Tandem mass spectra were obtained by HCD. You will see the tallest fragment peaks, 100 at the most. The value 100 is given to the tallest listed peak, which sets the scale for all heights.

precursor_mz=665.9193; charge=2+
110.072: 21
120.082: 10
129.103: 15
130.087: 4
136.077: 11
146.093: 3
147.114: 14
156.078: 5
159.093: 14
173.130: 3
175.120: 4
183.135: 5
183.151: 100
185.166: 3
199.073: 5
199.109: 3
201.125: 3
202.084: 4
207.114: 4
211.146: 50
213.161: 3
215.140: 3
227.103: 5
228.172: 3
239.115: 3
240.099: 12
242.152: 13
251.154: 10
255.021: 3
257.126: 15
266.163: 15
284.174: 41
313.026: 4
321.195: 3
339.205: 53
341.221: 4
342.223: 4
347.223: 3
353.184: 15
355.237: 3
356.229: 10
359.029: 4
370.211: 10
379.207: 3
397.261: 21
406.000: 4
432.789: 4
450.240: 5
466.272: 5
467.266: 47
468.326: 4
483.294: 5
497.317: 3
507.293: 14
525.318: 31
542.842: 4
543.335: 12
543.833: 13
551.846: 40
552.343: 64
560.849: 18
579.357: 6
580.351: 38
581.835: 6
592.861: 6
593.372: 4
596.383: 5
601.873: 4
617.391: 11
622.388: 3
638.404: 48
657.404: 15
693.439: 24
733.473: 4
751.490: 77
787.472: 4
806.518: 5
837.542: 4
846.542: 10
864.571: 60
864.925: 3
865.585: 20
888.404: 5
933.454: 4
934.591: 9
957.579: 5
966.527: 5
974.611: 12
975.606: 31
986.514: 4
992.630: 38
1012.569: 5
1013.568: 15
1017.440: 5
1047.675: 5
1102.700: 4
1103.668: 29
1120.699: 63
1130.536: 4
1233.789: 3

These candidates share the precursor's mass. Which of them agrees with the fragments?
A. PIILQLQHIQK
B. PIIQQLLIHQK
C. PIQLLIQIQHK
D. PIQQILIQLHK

PIQQILIQLHK, listed as D.

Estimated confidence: firm
Marked peaks: 183.151 [a2], 751.490 [y6], 552.343 [y9-NH3++], 1120.699 [y9], 864.571 [y7], 339.205 [b3], 211.146 [b2], 638.404 [y5], 467.266 [b4], 284.174 [y2], 992.630 [y8], 580.351 [b5], 975.606 [y8-NH3], 525.318 [y4], 1103.668 [y9-NH3], 693.439 [b6], 110.072 [imm. H], 397.261 [y3], 560.849 [y9++], 657.404 [precursor-NH3++], 129.103 [y1-H2O], 266.163 [y2-H2O], 257.126 [int(QQ)], 147.114 [y1], 242.152 [int(IQ)], 617.391 [y10++], 370.211 [int(IQQ)], 251.154 [int(LH)], 934.591 [b8], 592.861 [b10++], 483.294 [int(IQQI)], 1047.675 [b9], 806.518 [b7], 450.240 [b4-NH3], 432.789 [y7++], 130.087 [y1-NH3], 1233.789 [y10], 355.237 [int(QIL)], 321.195 [b3-H2O]